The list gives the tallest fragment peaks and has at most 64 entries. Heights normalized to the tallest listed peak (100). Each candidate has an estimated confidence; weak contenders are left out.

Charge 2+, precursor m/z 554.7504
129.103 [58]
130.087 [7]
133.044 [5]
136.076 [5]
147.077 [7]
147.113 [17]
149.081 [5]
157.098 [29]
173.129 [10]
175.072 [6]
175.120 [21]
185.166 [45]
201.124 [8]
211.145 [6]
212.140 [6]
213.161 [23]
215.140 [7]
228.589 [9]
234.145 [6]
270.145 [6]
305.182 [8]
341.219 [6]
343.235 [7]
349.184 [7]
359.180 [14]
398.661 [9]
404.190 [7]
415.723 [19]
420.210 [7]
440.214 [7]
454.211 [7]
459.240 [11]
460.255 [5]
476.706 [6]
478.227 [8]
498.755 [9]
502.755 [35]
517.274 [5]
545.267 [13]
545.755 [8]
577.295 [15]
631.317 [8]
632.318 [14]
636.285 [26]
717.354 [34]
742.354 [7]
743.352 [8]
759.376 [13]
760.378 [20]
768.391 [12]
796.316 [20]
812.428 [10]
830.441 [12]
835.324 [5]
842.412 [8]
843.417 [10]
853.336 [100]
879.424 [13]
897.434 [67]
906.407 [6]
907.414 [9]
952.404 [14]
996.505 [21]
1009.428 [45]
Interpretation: VGVGC(cam)SEDASK [0.99]
Elemental formula: C43H73N13O19S
Monoisotopic mass: 1107.4866 Da
Share of listed intensity explained: 37%
Bond coverage: 9 of 10
From protein: Exonuclease 3'-5' domain-containing protein 2 (EXD2, Q9NVH0)
Taxon: Homo sapiens
Observed mass: 1107.486 Da
Order not shown by the fragments: S6-E7
Ion assignments: 853.336 y8, 129.103 a2, 1009.428 y10, 157.098 b2, 636.285 y6, 796.316 y7, 147.113 y1, 952.404 y9, 398.661 y7^2+, 305.182 y3, 130.087 y1-NH3, 420.210 y4, 234.145 y2, 476.706 y9^2+, 133.044 immonium C(cam), 835.324 y8-H2O

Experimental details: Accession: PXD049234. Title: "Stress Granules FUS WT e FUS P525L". The sample comes from Homo sapiens. The sample: material: stress granule immunoprecipitate; genotype: FUS wild type; treatment: anti-GFP pull-down (GFP-G3BP1); stress: sodium arsenite 0.5 mM. Proteins were proteolysed with trypsin. Recorded with HCD fragmentation (instrument: Orbitrap Exploris 480).